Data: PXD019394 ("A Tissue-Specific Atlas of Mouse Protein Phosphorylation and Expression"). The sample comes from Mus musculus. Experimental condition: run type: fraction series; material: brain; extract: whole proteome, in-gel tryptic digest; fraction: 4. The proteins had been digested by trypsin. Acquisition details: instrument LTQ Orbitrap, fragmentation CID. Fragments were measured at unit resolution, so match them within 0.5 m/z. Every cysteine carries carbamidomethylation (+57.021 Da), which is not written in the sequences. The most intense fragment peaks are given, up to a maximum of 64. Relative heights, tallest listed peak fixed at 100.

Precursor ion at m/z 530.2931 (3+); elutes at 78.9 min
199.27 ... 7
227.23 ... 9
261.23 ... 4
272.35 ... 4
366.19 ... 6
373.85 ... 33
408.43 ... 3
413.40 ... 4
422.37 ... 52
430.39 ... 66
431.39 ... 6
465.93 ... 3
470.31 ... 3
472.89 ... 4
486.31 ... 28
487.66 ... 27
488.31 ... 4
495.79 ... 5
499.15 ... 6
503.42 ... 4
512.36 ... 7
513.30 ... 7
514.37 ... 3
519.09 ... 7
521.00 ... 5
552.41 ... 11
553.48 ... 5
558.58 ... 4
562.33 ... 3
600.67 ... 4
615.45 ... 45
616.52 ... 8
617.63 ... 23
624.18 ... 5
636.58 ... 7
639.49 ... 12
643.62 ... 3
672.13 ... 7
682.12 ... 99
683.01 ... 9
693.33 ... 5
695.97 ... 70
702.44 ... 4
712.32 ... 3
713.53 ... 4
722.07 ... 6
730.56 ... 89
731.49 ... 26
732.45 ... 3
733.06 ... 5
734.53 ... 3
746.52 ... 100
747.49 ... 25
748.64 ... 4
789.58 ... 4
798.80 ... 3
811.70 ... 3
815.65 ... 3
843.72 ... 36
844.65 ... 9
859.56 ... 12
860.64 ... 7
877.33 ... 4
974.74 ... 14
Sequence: LIFGDALLMEPLEK
Probability: 0.99
Not ruled out: none close
Mods: none; Calculated mass: 1587.8582 Da; Precursor mass error: -0.5 ppm; Explained intensity: 70%; Bonds covered: 6 of 13; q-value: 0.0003; Precursor neutral mass: 1587.857 Da; Order not fixed by the main ion series: F3-A6, P11-K14
Fragment ions: 746.52 is y6 | 682.12 is y12(2+) | 730.56 is b7 | 430.39 is y7(2+) | 422.37 is b8(2+) | 615.45 is y5 | 843.72 is b8 | 373.85 is y6(2+) | 486.31 is y4 | 731.49 is b7 13C | 747.49 is y6 13C | 617.63 is b6 | 974.74 is b9 | 859.56 is y7 | 552.41 is b10(2+) | 844.65 is b8 13C | 227.23 is b2 | 616.52 is y5 13C | 199.27 is a2 | 860.64 is y7 13C